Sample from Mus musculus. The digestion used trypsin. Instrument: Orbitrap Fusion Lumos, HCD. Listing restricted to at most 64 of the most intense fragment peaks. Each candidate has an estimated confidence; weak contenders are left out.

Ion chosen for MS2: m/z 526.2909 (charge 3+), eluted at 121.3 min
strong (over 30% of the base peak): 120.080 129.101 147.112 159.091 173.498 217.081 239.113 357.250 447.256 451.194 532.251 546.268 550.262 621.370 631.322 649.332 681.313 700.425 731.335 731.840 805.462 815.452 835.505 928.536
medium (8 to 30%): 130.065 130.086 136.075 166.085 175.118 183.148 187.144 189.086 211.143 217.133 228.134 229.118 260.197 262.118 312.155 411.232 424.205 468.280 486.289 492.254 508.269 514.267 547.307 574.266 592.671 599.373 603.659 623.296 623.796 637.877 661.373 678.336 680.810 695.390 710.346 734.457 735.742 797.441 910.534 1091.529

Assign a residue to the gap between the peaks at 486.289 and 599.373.
The gap is 113.084, which matches leucine or isoleucine (L/I), residue mass 113.084.

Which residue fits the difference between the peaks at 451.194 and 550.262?
Gap: 99.068 | Match: valine (V) | Residue mass: 99.068

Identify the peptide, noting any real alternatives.
#1 HTPDVVLDTLEPLK, probability 99%

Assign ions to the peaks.
129.10 → y1-H2O
130.09 → y1-NH3
147.11 → y1
239.11 → b2
260.20 → y2
312.16 → internal PDV
357.25 → y3
451.19 → b4
468.28 → y4-H2O
486.29 → y4
532.25 → b5-H2O
550.26 → b5
599.37 → y5
631.32 → b6-H2O
649.33 → b6
661.37 → y12-NH3 2+
700.43 → y6
797.44 → y7-H2O
815.45 → y7
928.54 → y8

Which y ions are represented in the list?
y1, y2, y3, y4, y5, y6, y7 and y8.